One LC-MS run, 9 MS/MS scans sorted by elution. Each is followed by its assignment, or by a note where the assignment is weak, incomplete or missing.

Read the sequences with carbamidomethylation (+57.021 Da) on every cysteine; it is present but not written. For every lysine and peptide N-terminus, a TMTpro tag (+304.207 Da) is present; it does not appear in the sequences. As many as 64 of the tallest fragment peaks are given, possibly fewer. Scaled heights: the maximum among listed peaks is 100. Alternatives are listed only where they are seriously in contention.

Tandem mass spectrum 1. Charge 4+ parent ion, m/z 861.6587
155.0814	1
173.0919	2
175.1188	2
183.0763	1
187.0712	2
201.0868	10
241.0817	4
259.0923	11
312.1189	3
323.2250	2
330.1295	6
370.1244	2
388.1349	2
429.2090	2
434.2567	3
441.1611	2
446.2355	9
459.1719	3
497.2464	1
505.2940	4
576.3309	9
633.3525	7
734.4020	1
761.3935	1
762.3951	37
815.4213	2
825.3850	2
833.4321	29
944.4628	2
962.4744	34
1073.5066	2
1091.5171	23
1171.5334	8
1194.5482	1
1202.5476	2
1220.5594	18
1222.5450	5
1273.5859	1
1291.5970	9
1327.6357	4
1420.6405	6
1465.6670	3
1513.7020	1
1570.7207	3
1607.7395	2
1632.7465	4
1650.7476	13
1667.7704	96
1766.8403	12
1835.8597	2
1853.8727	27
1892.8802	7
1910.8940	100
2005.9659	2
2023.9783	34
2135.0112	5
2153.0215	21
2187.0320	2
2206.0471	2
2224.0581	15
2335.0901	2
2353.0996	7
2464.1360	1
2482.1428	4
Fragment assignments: 175.1188 y1, 446.2355 y4, 1171.5334 y12, 1327.6357 y13, 1513.7020 y15, 1570.7207 y16, 1667.7704 y17, 1766.8403 y18, 1853.8727 y19, 1910.8940 y20, 2023.9783 y21, 2153.0215 y22, 2224.0581 y23, 2353.0996 y24, 2482.1428 y25, 434.2567 b1, 505.2940 b2, 576.3309 b3, 633.3525 b4, 762.3951 b5, 833.4321 b6, 962.4744 b7, 1091.5171 b8, 1220.5594 b9, 1291.5970 b10, 1420.6405 b11, 429.2090 y4-17, 1650.7476 y17-17, 825.3850 y17-18^2, 1835.8597 y19-18, 1892.8802 y20-18, 2005.9659 y21-18, 2135.0112 y22-18, 2206.0471 y23-18, 2335.0901 y24-18, 2464.1360 y25-18, 815.4213 b6-18, 944.4628 b7-18, 1073.5066 b8-18, 1202.5476 b9-18, 1273.5859 b10-18, 734.4020 a5, 155.0814 PG internal, 173.0919 EA-28 internal, 183.0763 EA-18 internal, 187.0712 GE internal, 201.0868 EA internal, 241.0817 EE-18 internal, 259.0923 EE internal, 312.1189 EAE-18 internal, 330.1295 EAE internal, 370.1244 EEE-18 internal, 388.1349 EEE internal, 459.1719 EAEE internal, 497.2464 PGGER internal
Suggested sequence: EAAGEAEEEAELGSVPGGERPAGEGQGEPSSR (high)
Elemental formula: C134[13C]7H224N40[15N]2O58
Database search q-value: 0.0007
Precursor neutral mass: 3442.606 Da

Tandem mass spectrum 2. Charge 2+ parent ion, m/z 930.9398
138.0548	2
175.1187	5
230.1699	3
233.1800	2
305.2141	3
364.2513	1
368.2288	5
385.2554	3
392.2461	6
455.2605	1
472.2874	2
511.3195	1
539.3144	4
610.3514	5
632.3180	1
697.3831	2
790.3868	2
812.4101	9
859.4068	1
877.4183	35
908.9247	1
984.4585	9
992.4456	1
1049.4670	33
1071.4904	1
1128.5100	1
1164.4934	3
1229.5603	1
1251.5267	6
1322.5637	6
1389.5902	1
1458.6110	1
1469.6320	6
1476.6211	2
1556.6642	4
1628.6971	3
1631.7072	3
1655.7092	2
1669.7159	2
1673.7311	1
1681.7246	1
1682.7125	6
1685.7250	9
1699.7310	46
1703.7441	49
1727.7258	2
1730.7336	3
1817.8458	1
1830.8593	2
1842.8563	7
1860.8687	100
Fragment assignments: 175.1187 y1, 385.2554 y3, 472.2874 y4, 632.3180 y5, 790.3868 y7, 877.4183 y8, 992.4456 y9, 1049.4670 y10, 1164.4934 y11, 1251.5267 y12, 1322.5637 y13, 1469.6320 y14, 392.2461 b1, 539.3144 b2, 610.3514 b3, 697.3831 b4, 812.4101 b5, 984.4585 b7, 1071.4904 b8, 1128.5100 b9, 1229.5603 b10, 1389.5902 b11, 1476.6211 b12, 368.2288 y3-17, 455.2605 y4-17, 859.4068 y8-18, 1458.6110 b12-18, 364.2513 a1, 511.3195 a2, 1860.8687 precursor, 305.2141 intact tag
Suggested sequence: SFASDGDSGTCSPLR (high)
Elemental formula: C70[13C]7H122N20[15N]2O29S
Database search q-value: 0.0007
Precursor neutral mass: 1859.865 Da

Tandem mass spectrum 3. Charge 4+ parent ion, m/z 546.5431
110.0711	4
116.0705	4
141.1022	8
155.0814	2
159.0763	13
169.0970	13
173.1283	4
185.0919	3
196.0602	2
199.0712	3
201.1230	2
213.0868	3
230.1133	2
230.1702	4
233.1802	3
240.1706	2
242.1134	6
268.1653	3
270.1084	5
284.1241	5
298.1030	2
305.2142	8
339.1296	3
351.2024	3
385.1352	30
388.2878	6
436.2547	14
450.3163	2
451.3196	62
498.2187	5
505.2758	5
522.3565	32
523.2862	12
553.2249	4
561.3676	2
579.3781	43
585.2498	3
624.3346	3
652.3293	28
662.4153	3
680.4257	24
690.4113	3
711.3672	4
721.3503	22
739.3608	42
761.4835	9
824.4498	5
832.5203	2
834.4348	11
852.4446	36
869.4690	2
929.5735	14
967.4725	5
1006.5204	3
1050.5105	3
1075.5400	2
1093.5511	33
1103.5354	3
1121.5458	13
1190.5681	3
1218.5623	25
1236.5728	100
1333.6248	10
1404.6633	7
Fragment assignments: 451.3196 y1, 522.3565 y2, 579.3781 y3, 680.4257 y4, 436.2547 b1, 523.2862 b2, 652.3293 b3, 739.3608 b4, 852.4446 b5, 967.4725 b6, 1050.5105 b7, 1121.5458 b8, 1236.5728 b9, 1333.6248 b10, 1404.6633 b11, 561.3676 y3-18, 662.4153 y4-18, 761.4835 y5-18, 832.5203 y6-18, 929.5735 y7-18, 505.2758 b2-18, 721.3503 b4-18, 834.4348 b5-18, 1103.5354 b8-18, 1218.5623 b9-18, 624.3346 a3, 711.3672 a4, 824.4498 a5, 1093.5511 a8, 141.1022 PA-28 internal, 155.0814 T[Dehydrated]A internal, 159.0763 TG internal, 169.0970 PA internal, 173.1283 SL-28 internal, 185.0919 DP-28 internal, 199.0712 DT[Dehydrated] internal, 201.1230 SL internal, 213.0868 DP internal, 230.1133 TGA internal, 268.1653 PAV internal, 270.1084 DT[Dehydrated]A internal, 284.1241 ADP internal, 385.1352 DT[Dehydrated]AD internal, 305.2142 intact tag
Suggested sequence: MSESLDT[Dehydrated]ADPAVTGAK (medium)
Precursor neutral mass: 2182.143 Da

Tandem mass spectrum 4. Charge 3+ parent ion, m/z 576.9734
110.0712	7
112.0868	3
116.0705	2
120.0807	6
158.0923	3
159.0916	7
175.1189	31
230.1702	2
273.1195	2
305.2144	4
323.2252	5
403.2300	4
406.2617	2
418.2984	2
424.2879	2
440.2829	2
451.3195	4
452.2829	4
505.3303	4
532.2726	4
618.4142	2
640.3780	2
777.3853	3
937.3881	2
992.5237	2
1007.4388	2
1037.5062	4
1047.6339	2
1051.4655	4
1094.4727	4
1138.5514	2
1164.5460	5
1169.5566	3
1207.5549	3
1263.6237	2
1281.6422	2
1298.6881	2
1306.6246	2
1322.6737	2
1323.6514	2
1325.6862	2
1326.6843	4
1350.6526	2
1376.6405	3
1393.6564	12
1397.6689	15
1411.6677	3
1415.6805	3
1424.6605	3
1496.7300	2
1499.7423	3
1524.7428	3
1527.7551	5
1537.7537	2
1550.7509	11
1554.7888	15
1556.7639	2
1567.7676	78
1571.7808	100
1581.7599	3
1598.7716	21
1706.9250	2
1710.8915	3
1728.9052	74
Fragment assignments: 175.1189 y1, 403.2300 y3, 532.2726 y4, 1323.6514 y11, 406.2617 b1, 505.3303 b2, 618.4142 b3, 1326.6843 b9, 1554.7888 b11, 158.0923 y1-17, 273.1195 y2-17, 1007.4388 y8-17, 1094.4727 y9-17, 1207.5549 y10-17, 1306.6246 y11-17, 1298.6881 a9, 1728.9052 precursor, 112.0868 immonium R-17, 305.2144 intact tag
Suggested sequence: TVLSNVQEELDR with a sodium ion in place of a proton (+21.982 Da) (unlocalised) (fairly high)
Precursor neutral mass: 1727.898 Da

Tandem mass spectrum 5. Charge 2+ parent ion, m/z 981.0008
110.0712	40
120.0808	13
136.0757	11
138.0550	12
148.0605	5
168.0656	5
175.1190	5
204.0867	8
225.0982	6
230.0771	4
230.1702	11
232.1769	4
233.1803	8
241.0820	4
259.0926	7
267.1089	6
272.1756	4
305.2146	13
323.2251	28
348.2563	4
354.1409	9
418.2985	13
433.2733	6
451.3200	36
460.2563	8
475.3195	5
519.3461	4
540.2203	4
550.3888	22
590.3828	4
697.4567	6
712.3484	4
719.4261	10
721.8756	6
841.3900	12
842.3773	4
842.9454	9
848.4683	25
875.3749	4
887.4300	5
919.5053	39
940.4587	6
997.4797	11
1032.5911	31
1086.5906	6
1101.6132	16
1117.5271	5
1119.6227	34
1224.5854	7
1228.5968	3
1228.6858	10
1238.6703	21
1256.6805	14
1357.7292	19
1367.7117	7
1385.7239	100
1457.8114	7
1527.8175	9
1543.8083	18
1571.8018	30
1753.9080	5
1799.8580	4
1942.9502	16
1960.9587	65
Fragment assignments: 842.3773 y7, 418.2985 b1, 519.3461 b2, 590.3828 b3, 719.4261 b4, 848.4683 b5, 919.5053 b6, 1032.5911 b7, 1119.6227 b8, 1256.6805 b9, 1385.7239 b10, 1571.8018 b11, 842.9454 b12^2, 1101.6132 b8-18, 1238.6703 b9-18, 1367.7117 b10-18, 1753.9080 b13-18, 1228.6858 a9, 1357.7292 a10, 1543.8083 a11, 225.0982 SH internal, 241.0820 EE-18 internal, 259.0926 EE internal, 267.1089 HE internal, 354.1409 SHE internal, 540.2203 SHEW internal, 110.0712 immonium H, 305.2146 intact tag
Suggested sequence: ITAEEAISHEWISGN (high)
Elemental formula: C80[13C]7H134N20[15N]2O29
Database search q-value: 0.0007
Precursor neutral mass: 1959.987 Da

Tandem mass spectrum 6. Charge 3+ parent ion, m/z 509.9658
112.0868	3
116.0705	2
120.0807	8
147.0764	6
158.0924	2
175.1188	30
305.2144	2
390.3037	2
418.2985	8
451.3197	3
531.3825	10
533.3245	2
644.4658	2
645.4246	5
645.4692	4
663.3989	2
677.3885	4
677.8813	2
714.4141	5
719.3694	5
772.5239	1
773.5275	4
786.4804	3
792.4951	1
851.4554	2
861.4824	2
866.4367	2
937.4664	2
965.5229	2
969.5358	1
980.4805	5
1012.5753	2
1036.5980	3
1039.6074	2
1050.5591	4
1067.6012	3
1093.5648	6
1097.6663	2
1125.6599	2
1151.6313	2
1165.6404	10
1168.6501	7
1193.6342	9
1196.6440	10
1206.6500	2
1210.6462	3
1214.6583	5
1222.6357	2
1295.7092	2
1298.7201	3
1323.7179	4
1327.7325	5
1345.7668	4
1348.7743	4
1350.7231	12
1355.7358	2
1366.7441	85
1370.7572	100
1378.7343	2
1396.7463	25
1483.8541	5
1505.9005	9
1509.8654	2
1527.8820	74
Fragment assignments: no assignments
Suggested sequence: unknown
Precursor neutral mass: 1526.876 Da

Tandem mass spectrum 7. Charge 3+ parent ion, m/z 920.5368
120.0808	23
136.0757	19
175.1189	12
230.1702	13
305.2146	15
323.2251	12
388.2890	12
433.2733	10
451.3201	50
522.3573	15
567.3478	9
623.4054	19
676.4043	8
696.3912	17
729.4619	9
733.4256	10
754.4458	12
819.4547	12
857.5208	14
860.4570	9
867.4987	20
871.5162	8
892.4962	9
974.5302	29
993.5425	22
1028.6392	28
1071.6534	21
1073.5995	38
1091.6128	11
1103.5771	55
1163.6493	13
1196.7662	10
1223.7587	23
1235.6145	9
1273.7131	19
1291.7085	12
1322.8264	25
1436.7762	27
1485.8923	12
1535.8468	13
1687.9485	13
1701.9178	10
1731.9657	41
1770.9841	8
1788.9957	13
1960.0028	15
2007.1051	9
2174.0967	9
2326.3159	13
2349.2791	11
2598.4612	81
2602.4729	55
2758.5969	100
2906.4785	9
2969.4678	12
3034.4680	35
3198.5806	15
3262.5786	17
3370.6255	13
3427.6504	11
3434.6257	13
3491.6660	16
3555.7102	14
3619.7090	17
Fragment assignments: 175.1189 y1, 729.4619 y7, 857.5208 y8, 1071.6534 y10, 1273.7131 y12, 1436.7762 y13, 1535.8468 y14, 1731.9657 y16, 433.2733 b1, 1028.6392 b3, 136.0757 immonium Y, 305.2146 intact tag
Suggested sequence: QYKPVVYSN[Deamidated]TIQSLAAIVR (high)
Elemental formula: C114[13C]14H209N27[15N]4O35
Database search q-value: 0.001
Precursor neutral mass: 2758.589 Da

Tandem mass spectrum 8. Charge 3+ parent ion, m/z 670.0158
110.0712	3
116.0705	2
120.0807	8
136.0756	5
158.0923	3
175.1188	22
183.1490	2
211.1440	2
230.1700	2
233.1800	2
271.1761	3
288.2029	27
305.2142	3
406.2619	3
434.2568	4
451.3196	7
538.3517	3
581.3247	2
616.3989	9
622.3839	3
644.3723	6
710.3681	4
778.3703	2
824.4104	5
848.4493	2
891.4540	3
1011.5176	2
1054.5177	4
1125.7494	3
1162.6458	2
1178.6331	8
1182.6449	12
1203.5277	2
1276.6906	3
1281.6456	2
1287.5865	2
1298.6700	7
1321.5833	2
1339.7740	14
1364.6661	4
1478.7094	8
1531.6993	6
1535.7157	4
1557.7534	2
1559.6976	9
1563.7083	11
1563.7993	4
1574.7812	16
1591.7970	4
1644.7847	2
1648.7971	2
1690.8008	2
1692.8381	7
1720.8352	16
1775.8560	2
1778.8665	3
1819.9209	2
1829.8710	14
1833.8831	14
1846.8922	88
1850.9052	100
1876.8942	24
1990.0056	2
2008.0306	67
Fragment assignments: 175.1188 y1, 288.2029 y2, 644.3723 y5, 1162.6458 y9, 1276.6906 y10, 1574.7812 y12, 434.2568 b1, 581.3247 b2, 1364.6661 b8, 1478.7094 b9, 1591.7970 b10, 1720.8352 b11, 158.0923 y1-17, 271.1761 y2-17, 1557.7534 y12-17, 406.2619 a1, 1563.7993 a10, 1692.8381 a11, 2008.0306 precursor, 120.0807 immonium F, 136.0756 immonium Y, 305.2142 intact tag
Suggested sequence: EFENLYIENLELR with a sodium ion in place of a proton (+21.982 Da) (unlocalised) (fairly high)
Precursor neutral mass: 2007.026 Da

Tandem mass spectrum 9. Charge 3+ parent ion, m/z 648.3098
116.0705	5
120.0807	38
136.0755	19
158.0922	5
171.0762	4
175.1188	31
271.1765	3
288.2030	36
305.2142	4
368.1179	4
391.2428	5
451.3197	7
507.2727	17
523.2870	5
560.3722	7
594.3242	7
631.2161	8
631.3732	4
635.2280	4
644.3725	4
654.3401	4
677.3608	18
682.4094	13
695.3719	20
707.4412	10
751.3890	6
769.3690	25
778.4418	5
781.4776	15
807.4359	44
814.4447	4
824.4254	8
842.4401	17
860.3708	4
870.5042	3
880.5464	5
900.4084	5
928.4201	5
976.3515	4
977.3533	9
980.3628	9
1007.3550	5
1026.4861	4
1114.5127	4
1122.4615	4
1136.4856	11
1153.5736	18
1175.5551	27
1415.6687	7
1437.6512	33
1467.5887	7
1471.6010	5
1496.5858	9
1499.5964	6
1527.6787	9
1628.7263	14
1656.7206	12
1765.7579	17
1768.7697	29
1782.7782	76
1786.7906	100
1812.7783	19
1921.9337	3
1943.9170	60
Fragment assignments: no assignments
Suggested sequence: unidentified
Precursor neutral mass: 1941.908 Da

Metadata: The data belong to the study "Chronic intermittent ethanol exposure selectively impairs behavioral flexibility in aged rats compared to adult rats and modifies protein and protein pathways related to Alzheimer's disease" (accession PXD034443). The sample originates from Rattus norvegicus. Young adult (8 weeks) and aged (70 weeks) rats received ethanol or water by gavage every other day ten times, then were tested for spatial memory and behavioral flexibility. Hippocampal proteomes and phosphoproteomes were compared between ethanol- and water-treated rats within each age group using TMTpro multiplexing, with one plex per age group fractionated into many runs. Experimental condition: material: hippocampus; time: aged (70 weeks old at start); tmt mix: ethanol gavage and water gavage rats; fraction: 18. Protein cleavage by trypsin. Spectra from Q Exactive HF.